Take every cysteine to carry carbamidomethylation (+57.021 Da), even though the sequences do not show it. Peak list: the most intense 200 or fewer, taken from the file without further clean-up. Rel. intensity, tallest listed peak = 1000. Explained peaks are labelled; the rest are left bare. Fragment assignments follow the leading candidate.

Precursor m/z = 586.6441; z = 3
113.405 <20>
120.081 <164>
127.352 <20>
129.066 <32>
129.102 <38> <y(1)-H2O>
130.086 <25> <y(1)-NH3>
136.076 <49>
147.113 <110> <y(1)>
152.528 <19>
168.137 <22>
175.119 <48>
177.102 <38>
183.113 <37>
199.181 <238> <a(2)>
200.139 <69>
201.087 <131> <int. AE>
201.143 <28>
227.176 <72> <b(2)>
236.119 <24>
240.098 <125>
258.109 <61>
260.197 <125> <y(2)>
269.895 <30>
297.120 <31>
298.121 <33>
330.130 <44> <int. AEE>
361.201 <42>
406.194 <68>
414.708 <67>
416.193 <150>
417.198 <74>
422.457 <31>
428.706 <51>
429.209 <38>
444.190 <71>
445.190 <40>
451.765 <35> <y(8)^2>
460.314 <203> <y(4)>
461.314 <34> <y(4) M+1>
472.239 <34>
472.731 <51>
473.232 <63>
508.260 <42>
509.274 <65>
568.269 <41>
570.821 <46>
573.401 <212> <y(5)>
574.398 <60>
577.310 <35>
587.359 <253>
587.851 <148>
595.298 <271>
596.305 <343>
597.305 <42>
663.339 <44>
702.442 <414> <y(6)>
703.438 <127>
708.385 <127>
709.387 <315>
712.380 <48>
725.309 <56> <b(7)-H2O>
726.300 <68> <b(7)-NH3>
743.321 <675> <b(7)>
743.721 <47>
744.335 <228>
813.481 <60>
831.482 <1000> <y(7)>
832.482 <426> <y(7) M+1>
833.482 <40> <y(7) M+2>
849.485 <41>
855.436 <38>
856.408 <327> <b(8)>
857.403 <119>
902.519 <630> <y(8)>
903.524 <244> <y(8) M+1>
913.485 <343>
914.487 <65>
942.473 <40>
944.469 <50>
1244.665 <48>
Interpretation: LLDDN[+0.9840]GNIAEELSILK
Certainty: good, 90%
Next best: LLDDNGN[+0.9840]IAEELSILK [speculative, 10%]
Calculated monoisotopic mass: 1756.9095 Da | Share of listed intensity explained: 52% | Bonds covered: 9 of 15 | Protein's organism: Homo sapiens | Observed mass: 1756.910 Da | Order taken from the database: D3-N7, S13-I14

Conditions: The sample comes from Homo sapiens. Protein cleavage by trypsin. Fragmentation type: HCD.